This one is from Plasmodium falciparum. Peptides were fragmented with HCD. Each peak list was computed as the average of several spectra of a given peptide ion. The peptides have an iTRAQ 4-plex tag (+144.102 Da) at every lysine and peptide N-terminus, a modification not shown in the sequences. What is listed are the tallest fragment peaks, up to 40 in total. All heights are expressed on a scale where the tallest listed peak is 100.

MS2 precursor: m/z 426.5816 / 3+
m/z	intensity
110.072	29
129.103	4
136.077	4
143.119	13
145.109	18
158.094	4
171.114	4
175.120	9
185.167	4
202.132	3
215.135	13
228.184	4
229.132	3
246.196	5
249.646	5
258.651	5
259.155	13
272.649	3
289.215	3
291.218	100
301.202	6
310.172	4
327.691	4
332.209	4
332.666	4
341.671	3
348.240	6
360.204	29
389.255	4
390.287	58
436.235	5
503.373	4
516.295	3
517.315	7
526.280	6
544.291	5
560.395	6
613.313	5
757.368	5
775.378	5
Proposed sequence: NTPSSSGLVK
Probability: 99%
Alternatives: none
Modifications: only the fixed ones; Share of listed intensity explained: 67%; Backbone bonds with an ion: 7 of 9; Order not fixed by the main ion series: P3-S4
Fragment annotation:
110.072	29	?
129.103	4	?
136.077	4	?
143.119	13	internal GL-CO
145.109	18	intact tag
158.094	4	?
171.114	4	internal GL
175.120	9	?
185.167	4	?
202.132	3	?
215.135	13	?
228.184	4	?
229.132	3	?
246.196	5	?
249.646	5	?
258.651	5	?
259.155	13	b1+
272.649	3	?
289.215	3	?
291.218	100	y1+
301.202	6	?
310.172	4	?
327.691	4	?
332.209	4	a2+
332.666	4	?
341.671	3	?
348.240	6	?
360.204	29	b2+
389.255	4	?
390.287	58	y2+
436.235	5	?
503.373	4	y3+
516.295	3	a4+
517.315	7	?
526.280	6	b4-H2O+
544.291	5	b4+
560.395	6	y4+
613.313	5	b5-H2O+
757.368	5	b7-H2O+
775.378	5	b7+